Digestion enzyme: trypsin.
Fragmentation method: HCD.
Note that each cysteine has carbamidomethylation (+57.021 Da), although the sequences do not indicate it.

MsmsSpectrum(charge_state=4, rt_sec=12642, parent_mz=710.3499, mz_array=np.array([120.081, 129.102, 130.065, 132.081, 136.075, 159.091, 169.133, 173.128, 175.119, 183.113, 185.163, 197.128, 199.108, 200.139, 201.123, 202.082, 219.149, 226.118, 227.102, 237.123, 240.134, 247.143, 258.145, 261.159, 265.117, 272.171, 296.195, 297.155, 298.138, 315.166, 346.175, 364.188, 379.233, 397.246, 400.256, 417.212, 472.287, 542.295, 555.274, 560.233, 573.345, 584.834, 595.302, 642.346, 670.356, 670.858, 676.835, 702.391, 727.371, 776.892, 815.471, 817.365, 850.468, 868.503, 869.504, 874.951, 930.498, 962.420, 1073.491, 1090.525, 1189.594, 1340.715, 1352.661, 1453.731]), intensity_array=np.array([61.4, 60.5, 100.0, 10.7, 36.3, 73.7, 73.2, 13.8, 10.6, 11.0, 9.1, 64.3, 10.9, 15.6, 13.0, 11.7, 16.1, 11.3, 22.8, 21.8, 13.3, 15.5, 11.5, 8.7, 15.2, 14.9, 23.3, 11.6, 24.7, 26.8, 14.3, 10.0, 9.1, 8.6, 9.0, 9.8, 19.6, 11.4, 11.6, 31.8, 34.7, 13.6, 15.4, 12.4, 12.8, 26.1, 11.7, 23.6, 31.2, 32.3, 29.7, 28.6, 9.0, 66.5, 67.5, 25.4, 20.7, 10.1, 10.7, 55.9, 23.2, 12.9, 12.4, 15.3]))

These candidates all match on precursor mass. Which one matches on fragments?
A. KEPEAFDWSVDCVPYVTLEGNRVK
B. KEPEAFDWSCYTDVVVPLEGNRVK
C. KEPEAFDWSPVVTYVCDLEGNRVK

KEPEAFDWSPVVTYVCDLEGNRVK, listed as C. The b and y ion matches total 7 for A, 7 for B and 14 for C.

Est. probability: 99%
Peak identities:
573.345: y5
702.391: y6
815.471: y7
930.498: y8
1090.525: y9
1189.594: y10
595.302: y10++
1352.661: y11
676.835: y11++
776.892: y13++
874.951: y15++
258.145: b2
555.274: b5
817.365: b7
129.102: y1-H2O
1073.491: y9-NH3
240.134: b2-H2O
296.195: PVV internal
298.138: PEA internal
346.175: VTY-H2O internal
364.188: VTY internal
397.246: PVVT internal
560.233: PEAFD internal
120.081: imm F
136.075: imm Y
159.091: imm W